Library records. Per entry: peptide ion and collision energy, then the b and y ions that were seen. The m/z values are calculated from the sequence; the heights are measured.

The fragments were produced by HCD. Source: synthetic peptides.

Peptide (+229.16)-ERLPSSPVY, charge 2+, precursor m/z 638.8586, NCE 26
182.0812:5 <y1>,359.2128:3 <b1>,378.2024:15 <y3>,406.7450:4 <b5++>,450.2610:11 <b6++>,465.2344:3 <y4>
498.7874:14 <b7++>,515.3139:4 <b2>,548.3217:100 <b8++>,628.3979:5 <b3>,649.3192:7 <y6>,762.4033:3 <y7>
812.4828:3 <b5>,899.5148:10 <b6>,918.5043:3 <y8>,1095.6360:5 <b8>

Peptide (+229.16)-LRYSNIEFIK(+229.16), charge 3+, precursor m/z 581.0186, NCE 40
250.1813:16 <b2++>,331.7130:2 <b3++>,343.2543:22 <b1>,375.2290:4 <b4++>,376.2757:100 <y1>,432.2505:48 <b5++>
488.7925:16 <b6++>,489.3598:56 <y2>,499.3554:5 <b2>,553.3138:85 <b7++>,626.8480:28 <b8++>,636.4282:59 <y3>
683.3900:8 <b9++>,699.9008:3 <y9++>,749.4507:4 <b4>,765.4708:34 <y4>,863.4937:18 <b5>,878.5549:6 <y5>
976.5778:4 <b6>,1105.6204:19 <b7>,1252.6887:6 <b8>,1365.7728:3 <b9>

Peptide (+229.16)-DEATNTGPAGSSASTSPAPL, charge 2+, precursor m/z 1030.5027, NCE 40
229.1547:100 <y2>,300.1918:4 <y3>,345.1971:15 <b1>,397.2445:4 <y4>,474.2397:12 <b2>,484.2766:1 <y5>
545.2769:11 <b3>,646.3245:10 <b4>,760.3675:14 <b5>,861.4152:9 <b6>,918.4366:16 <b7>,1015.4894:2 <b8>
1086.5265:5 <b9>,1143.5480:3 <b10>,1230.5800:1 <b11>,1317.6121:1 <b12>

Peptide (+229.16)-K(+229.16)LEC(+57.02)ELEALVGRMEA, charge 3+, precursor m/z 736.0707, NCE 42
294.2177:24 <b1++>,350.1380:4 <y3>,350.7597:11 <b2++>,415.2810:35 <b3++>,495.2964:26 <b4++>,506.2391:4 <y4>
559.8176:100 <b5++>,563.2606:20 <y5>,587.4281:13 <b1>,616.3597:41 <b6++>,662.3290:23 <y6>,680.8810:87 <b7++>
716.3995:69 <b8++>,772.9415:12 <b9++>,775.4131:29 <y7>,829.5547:6 <b3>,846.4502:38 <y8>,975.4928:20 <y9>
1088.5769:13 <y10>,1118.6281:9 <b5>,1217.6195:6 <y11>,1377.6501:9 <y12>,1619.7767:4 <y14>

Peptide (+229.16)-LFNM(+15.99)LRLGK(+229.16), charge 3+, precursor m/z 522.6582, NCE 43
343.2543:48 <b1>,351.7448:8 <y4++>,376.2757:20 <y1>,408.2869:25 <y5++>,433.2972:100 <y2>,490.3227:43 <b2>
546.3813:75 <y3>,604.3656:65 <b3>,751.4010:5 <b4>

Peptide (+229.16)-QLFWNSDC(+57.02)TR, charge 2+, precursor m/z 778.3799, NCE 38
175.1190:39 <y1>,276.1666:8 <y2>,358.2288:100 <b1>,436.1973:88 <y3>,471.3128:59 <b2>,551.2242:8 <y4>
618.3813:64 <b3>,638.2562:10 <y5>,752.2992:12 <y6>,804.4606:14 <b4>,918.5035:13 <b5>,938.3785:19 <y7>
1085.4469:19 <y8>,1120.5625:14 <b7>,1198.5310:17 <y9>,1381.6407:4 <b9>

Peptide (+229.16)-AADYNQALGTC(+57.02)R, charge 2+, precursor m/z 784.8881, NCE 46
175.1190:29 <y1>,301.2073:35 <b1>,335.1496:9 <y2>,372.2444:20 <b2>,436.1973:3 <y3>,487.2714:100 <b3>
493.2188:10 <y4>,606.3028:5 <y5>,650.3347:25 <b4>,677.3399:5 <y6>,764.3776:25 <b5>,805.3985:2 <y7>
892.4362:9 <b6>,919.4414:3 <y8>,963.4733:3 <b7>,1082.5048:7 <y9>

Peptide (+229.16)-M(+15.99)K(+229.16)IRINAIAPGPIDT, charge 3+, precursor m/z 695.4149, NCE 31
120.0655:4 <y1>,235.0925:12 <y2>,445.2293:10 <y4>,502.2508:2 <y5>,599.3035:24 <y6>,651.4100:6 <b7++>
670.3406:4 <y7>,707.9521:31 <b8++>,743.4706:100 <b9++>,791.9970:2 <b10++>,820.5078:96 <b11++>,869.0341:1 <b12++>
925.5762:11 <b13++>,983.0896:3 <b14++>

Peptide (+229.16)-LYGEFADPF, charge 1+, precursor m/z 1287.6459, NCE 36
263.1390:13 <y2>,343.2543:73 <b1>,378.1660:2 <y3>,506.3176:36 <b2>,563.3391:30 <b3>,692.3817:100 <b4>
839.4501:43 <b5>,910.4872:18 <b6>,1025.5142:63 <b7>

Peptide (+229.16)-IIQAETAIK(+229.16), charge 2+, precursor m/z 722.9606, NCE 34
343.2543:100 <b1>,376.2757:66 <y1>,456.3383:47 <b2>,489.3598:23 <y2>,560.3969:17 <y3>,584.3969:34 <b3>
655.4340:16 <b4>,661.4446:23 <y4>,784.4766:17 <b5>,790.4872:15 <y5>,861.5243:20 <y6>,885.5243:10 <b6>
956.5614:12 <b7>,989.5829:16 <y7>,1069.6455:9 <b8>,1102.6670:24 <y8>

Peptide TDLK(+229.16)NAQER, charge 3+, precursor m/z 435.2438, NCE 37
175.1190:61 <y1>,217.0819:50 <b2>,304.1616:16 <y2>,344.2156:2 <b4++>,432.2201:55 <y3>,487.7827:66 <y6++>
503.2572:55 <y4>,544.3247:52 <y7++>,601.8382:21 <y8++>,617.3002:100 <y5>,687.4238:15 <b4>